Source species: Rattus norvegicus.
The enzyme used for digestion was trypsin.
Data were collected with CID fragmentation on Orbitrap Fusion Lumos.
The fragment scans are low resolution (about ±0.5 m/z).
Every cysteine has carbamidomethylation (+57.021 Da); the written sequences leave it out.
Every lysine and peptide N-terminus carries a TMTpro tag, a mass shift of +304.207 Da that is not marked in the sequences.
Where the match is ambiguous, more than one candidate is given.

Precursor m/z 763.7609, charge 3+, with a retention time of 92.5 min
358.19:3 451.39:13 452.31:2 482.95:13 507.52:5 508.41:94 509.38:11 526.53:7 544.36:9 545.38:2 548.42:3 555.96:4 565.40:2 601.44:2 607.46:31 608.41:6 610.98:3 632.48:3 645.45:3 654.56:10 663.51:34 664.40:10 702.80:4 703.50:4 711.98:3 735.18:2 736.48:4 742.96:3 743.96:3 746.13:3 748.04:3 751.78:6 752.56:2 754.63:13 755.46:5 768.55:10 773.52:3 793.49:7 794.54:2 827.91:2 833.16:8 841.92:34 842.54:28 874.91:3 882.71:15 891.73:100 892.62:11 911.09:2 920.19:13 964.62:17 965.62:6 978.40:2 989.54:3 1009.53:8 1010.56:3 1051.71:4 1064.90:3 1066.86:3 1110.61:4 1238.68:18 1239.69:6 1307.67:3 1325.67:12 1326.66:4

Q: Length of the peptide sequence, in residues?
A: It has 15 residues.

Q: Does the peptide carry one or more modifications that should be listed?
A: Yes. Modification list: oxidation on M1.

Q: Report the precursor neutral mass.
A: By the relation M = (m/z − 1.00728) × 3, M is 2288.261 Da.

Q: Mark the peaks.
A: y1 = 451.39; y6 2+ = 482.95; y2 = 508.41; y2 isotope = 509.38; y7 2+ = 526.53; b7 2+ = 555.96; b2 = 565.40; y3 = 607.46; y3 isotope = 608.41; b9-H2O 2+ = 654.56; b9 2+ = 663.51; b10 2+ = 711.98; y4-H2O = 736.48; y4 = 754.63; y4 isotope = 755.46; b11 2+ = 768.55; b4 = 793.49; b4 isotope = 794.54; b12-H2O 2+ = 833.16; b12 2+ = 841.92; b13-H2O 2+ = 882.71; b13 2+ = 891.73; b14 2+ = 920.19; y6 = 964.62; y6 isotope = 965.62; b6 = 1009.53; b6 isotope = 1010.56; y7 = 1051.71; b7 = 1110.61; b8 = 1238.68; b8 isotope = 1239.69; b9-H2O = 1307.67; b9 = 1325.67; b9 isotope = 1326.66

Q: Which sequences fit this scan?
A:
#1 M[+15.9949]IVESETQSPLFVGK, 99%

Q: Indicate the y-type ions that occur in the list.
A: y1, y2, y3, y4, y6 and y7.

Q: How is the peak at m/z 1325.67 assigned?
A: At m/z 1325.67: b9, corresponding to the first 9 residues (MIVESETQS), charge 1+.

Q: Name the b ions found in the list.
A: b2, b4, b6, b7, b8, b9, b10, b11, b12, b13 and b14.

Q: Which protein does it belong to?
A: Alpha-1-antiproteinase (Serpina1, P17475), residues 391 to 405.